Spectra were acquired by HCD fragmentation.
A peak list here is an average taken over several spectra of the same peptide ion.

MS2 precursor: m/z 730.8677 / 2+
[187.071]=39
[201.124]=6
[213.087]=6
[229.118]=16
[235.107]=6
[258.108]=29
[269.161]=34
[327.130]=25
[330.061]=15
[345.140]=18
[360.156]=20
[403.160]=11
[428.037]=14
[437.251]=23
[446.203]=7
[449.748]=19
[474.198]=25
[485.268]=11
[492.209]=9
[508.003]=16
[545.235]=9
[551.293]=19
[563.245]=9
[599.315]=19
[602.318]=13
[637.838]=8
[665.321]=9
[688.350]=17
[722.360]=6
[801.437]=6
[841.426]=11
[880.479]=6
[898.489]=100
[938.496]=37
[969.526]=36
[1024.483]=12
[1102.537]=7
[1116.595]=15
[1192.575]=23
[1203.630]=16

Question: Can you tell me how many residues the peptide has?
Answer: 14 amino acid residues.

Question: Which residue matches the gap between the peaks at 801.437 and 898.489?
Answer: The interval measures 97.052 and matches proline (P), residue mass 97.053.

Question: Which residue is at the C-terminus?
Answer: It is leucine or isoleucine (L/I).

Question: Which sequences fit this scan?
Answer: DAASFAPLHNPAHL (confidence 99%)

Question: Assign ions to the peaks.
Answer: b2 (187.07) | SF internal (235.11) | b3 (258.11) | y2 (269.16) | b4-18 (327.13) | b4 (345.14) | y4 (437.25) | y8^2+ (449.75) | b5-18 (474.20) | y9^2+ (485.27) | b5 (492.21) | b6-18 (545.24) | y5 (551.29) | b6 (563.25) | y11^2+ (602.32) | y12^2+ (637.84) | b13^2+ (665.32) | y6 (688.35) | p-17^2+ (722.36) | y7 (801.44) | y8 (898.49) | y9 (969.53) | b10 (1024.48) | y10 (1116.60) | b12 (1192.58) | y11 (1203.63)

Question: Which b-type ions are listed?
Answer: b2, b3, b4, b5, b6, b10, b12 and b13.

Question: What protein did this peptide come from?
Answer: Acetate kinase (ackA, P0A6A3), residues 115 to 128.

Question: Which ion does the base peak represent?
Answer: m/z 898.489 is identified as y8, representing the last 8 residues (PLHNPAHL), charge 1+.